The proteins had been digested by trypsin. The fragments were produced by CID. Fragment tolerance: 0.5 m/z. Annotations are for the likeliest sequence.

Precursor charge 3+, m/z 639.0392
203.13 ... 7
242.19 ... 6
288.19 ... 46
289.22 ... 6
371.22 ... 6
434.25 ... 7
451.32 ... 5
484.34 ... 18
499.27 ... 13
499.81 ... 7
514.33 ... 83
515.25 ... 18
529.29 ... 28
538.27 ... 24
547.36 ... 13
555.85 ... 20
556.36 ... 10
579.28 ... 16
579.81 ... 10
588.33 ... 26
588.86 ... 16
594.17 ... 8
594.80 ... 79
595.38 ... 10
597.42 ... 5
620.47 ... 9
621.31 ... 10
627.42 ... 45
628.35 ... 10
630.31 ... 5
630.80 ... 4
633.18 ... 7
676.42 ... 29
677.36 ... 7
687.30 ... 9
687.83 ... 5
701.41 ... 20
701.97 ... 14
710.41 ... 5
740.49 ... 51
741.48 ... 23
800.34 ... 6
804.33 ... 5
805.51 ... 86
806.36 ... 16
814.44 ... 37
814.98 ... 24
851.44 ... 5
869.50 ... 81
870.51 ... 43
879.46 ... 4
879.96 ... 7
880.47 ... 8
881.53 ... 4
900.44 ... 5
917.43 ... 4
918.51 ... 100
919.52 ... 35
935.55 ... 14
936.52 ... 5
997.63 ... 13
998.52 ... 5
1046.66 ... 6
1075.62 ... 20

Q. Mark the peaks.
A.
mz,ion
288.19,y2
514.33,y4
627.42,y5
740.49,y6
371.22,y6 2+
869.50,y7
1046.66,b6
588.33,b7 2+
701.41,b9 2+
814.44,b11 2+
805.51,b11-H2O 2+
579.81,b7-NH3 2+ or b7-H2O 2+
515.25,y4 isotope
628.35,y5 isotope
741.48,y6 isotope
870.51,y7 isotope

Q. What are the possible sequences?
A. EIEELK[TMTpro]ELLPEIR 99%

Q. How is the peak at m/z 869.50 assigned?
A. At m/z 869.50 the ion is y7, which denotes the last 7 residues (ELLPEIR), charge 1+.

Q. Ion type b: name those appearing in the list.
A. b6, b7, b9 and b11.

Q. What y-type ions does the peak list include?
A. y2, y4, y5, y6 and y7.

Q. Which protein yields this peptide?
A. Nuclear autoantigenic sperm protein (NASP, P49321), residues 638 to 650.